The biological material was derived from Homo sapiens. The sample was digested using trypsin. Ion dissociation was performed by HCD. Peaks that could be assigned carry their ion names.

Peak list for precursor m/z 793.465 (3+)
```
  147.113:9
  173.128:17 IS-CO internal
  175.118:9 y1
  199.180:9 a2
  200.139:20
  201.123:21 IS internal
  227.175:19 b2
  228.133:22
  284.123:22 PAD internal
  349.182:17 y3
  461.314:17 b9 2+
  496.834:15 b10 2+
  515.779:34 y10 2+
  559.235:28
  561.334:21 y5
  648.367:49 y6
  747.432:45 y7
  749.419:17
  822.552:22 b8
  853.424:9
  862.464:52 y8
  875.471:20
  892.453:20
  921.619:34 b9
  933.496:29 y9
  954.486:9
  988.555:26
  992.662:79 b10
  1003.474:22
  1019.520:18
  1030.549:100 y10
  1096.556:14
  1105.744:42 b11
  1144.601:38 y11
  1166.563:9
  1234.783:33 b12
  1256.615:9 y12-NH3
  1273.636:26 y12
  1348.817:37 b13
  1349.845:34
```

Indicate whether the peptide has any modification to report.
Nope.

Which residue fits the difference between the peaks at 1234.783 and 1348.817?
Spacing 114.034 -> asparagine (N), residue mass 114.043.

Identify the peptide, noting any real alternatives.
LLLAARAIVAIENPADVSVISSR
P(correct): 99%
Other possibilities: n/a

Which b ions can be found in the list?
b2, b8, b9, b10, b11, b12 and b13.

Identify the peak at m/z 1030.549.
Peak m/z 1030.549 -> y10: the last 10 residues (PADVSVISSR), charge 1+.

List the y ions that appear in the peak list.
y1, y3, y5, y6, y7, y8, y9, y10, y11 and y12.